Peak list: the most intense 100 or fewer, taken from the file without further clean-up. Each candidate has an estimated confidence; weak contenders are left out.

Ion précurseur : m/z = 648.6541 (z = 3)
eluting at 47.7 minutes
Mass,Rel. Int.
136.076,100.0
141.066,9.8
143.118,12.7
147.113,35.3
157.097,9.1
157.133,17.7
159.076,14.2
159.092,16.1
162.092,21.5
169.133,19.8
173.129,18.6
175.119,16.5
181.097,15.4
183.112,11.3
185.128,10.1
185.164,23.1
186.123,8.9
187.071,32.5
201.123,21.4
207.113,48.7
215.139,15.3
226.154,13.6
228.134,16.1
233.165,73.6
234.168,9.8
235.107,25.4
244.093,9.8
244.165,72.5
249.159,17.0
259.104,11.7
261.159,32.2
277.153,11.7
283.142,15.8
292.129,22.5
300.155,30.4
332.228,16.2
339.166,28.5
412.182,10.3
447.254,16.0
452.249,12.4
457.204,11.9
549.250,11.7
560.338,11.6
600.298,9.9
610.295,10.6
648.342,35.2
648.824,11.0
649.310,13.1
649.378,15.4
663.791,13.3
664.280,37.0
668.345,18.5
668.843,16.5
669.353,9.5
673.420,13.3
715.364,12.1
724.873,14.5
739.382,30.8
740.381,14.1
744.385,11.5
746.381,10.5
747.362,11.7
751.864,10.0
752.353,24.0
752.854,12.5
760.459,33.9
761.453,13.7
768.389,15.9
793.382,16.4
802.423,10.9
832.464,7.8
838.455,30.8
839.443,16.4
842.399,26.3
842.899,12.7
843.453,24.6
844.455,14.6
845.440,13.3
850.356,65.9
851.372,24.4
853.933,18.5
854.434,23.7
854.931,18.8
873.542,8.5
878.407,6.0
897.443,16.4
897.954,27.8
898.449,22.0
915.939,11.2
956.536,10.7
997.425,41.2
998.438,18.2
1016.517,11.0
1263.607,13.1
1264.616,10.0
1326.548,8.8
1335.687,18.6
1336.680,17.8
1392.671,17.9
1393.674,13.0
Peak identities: {"147.113": "y1", "332.228": "y3", "447.254": "y4", "560.338": "y5", "673.420": "y6", "760.459": "y7", "873.542": "y8", "1263.607": "y11", "1392.671": "y12", "842.399": "y14^2+", "915.939": "y15^2+", "261.159": "b2", "751.864": "y13-H2O^2+", "752.353": "y13-NH3^2+", "233.165": "a2", "136.076": "Y immonium", "234.168": "a2 M+1", "752.854": "y13-NH3^2+ M+1", "842.899": "y14^2+ M+1", "1264.616": "y11 M+1", "1393.674": "y12 M+1"}
Leading candidate: IFYQEDC[+57.0215]N[+0.9840]LSLLDGKK - 95%
Mods: carbamidomethylation on C7 and deamidation on N8
Mass error: +3.0 ppm
Explained intensity: 25%
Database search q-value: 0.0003
Measured neutral mass: 1942.940 Da
Residues the ladder does not order: Y3-Q4, D6-N8, G14-K15

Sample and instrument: Protein cleavage by trypsin.